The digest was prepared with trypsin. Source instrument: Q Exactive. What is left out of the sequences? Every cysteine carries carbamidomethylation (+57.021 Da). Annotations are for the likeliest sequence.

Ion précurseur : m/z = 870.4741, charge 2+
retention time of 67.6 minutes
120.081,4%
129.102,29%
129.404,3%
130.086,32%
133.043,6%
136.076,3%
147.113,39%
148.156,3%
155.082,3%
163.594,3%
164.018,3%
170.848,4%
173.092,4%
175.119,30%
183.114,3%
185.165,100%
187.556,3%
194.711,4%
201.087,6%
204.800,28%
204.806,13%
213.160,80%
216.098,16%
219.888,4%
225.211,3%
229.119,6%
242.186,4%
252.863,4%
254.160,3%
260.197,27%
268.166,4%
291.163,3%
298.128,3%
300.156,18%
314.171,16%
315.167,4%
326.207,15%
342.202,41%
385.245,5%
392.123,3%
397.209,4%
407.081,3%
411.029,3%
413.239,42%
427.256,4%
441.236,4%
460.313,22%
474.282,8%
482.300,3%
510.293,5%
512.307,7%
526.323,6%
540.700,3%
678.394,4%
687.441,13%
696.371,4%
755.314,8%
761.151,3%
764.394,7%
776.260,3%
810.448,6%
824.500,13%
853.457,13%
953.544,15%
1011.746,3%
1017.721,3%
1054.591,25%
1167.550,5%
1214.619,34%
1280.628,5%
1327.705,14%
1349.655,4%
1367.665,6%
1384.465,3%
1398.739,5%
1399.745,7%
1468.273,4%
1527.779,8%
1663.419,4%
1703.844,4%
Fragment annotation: y1-H2O (129.102) | y1-NH3 (130.086) | imm C(cam) (133.043) | y1 (147.113) | int(EA-CO) (173.092) | a2 (185.165) | int(EA) (201.087) | b2 (213.160) | int(VE) (229.119) | y2-H2O (242.186) | y2 (260.197) | int(VEA) (300.156) | int(EAL) (314.171) | int(NIS) (315.167) | b3 (342.202) | a4 (385.245) | b4 (413.239) | y4 (460.313) | b5 (526.323) | y6 (687.441) | y13^2 (764.394) | y7 (824.500) | y8 (953.544) | y9 (1054.591) | b10 (1167.550) | y10 (1214.619) | b11 (1280.628) | y11 (1327.705) | b12-H2O (1349.655) | b12 (1367.665) | y12 (1398.739) | y12 isotope (1399.745) | y13 (1527.779)
Proposed peptides:
1. LVEALCTEHNISLLK, probability 0.99
Mods: only the fixed ones
Precursor mass error: +2.8 ppm
Share of listed intensity explained: 70%
Residues the ladder does not order: L1-V2